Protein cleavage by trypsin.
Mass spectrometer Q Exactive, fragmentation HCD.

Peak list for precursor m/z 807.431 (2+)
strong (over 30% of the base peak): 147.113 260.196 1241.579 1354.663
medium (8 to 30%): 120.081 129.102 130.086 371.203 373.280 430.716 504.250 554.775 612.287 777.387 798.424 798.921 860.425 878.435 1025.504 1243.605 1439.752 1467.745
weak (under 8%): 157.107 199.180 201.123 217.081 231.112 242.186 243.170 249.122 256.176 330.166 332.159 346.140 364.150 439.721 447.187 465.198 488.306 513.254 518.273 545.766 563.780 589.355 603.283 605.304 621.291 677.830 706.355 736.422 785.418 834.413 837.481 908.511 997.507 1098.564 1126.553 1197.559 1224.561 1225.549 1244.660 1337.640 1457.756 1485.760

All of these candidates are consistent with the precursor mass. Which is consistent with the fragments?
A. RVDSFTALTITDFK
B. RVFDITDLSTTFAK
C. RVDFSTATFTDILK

Best fit: C

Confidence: 0.99
Interpreted peaks: 120.081 Imm-F; 129.102 y1-H2O; 130.086 y1-NH3; 147.113 y1; 217.081 int TD; 231.112 int TF-H2O; 242.186 y2-H2O; 243.170 y2-NH3; 249.122 int TF; 256.176 b2; 260.196 y2; 330.166 int TDI; 346.140 int FTD-H2O; 364.150 int FTD; 371.203 b3; 373.280 y3; 430.716 b8-H2O^2; 439.721 b8^2; 465.198 int TFTD; 488.306 y4; 504.250 b9-H2O^2; 513.254 b9^2; 518.273 b4; 554.775 b10-H2O^2; 563.780 b10^2; 589.355 y5; 605.304 b5; 612.287 b11-H2O^2; 621.291 b11^2; 677.830 b12^2; 706.355 b6; 736.422 y6; 777.387 b7; 798.424 precursor-H2O^2; 798.921 precursor-NH3^2; 860.425 b8-H2O; 878.435 b8; 908.511 y8; 997.507 a9; 1025.504 b9; 1126.553 b10; 1224.561 b11-NH3; 1241.579 b11; 1337.640 b12-NH3; 1354.663 b12; 1439.752 y13-H2O; 1457.756 y13; 1467.745 b13